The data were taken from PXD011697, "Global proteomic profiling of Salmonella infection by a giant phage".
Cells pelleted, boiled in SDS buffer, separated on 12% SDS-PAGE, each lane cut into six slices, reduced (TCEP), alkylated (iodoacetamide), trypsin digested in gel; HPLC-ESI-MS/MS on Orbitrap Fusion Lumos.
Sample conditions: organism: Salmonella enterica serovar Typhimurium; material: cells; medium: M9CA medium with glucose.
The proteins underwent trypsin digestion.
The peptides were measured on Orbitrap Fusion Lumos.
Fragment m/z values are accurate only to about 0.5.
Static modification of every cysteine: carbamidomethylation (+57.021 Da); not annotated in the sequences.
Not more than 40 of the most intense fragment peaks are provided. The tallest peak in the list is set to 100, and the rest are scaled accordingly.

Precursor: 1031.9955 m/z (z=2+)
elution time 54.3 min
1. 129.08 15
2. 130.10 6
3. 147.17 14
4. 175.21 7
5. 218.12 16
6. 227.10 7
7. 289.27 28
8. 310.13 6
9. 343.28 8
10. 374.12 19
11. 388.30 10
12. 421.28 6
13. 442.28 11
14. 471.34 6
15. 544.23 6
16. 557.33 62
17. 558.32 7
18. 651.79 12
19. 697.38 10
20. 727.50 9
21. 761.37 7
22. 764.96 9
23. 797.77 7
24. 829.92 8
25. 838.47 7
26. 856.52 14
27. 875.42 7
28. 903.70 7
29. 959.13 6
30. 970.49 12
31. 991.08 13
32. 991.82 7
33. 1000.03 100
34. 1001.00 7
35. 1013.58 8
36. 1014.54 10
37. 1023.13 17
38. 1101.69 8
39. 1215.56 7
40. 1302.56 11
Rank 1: RATIDGLENMNSPEM(+15.99)VAAK 99%
PTMs: oxidation on M15
Monoisotopic mass: 2061.9823 Da
Precursor mass error: -2.8 ppm
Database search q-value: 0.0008
Observed mass: 2061.976 Da
Peptide ends: one end was not made by the enzyme
Stretches of unproven order: R1-I4, G6-L7, P13-E14
Fragment annotation:
m/z 557.33: b5
m/z 289.27: y3
m/z 1023.13: precursor-18^2+
m/z 218.12: y2
m/z 129.08: a1 or y1-18
m/z 856.52: b8
m/z 147.17: y1
m/z 651.79: b12^2+
m/z 970.49: b9
m/z 1302.56: b12
m/z 442.28: b4
m/z 388.30: y4
m/z 764.96: b14^2+
m/z 727.50: b7
m/z 1101.69: b10
m/z 838.47: b8-18
m/z 558.32: b5 13C
m/z 1215.56: b11
m/z 761.37: y7
m/z 959.13: b18^2+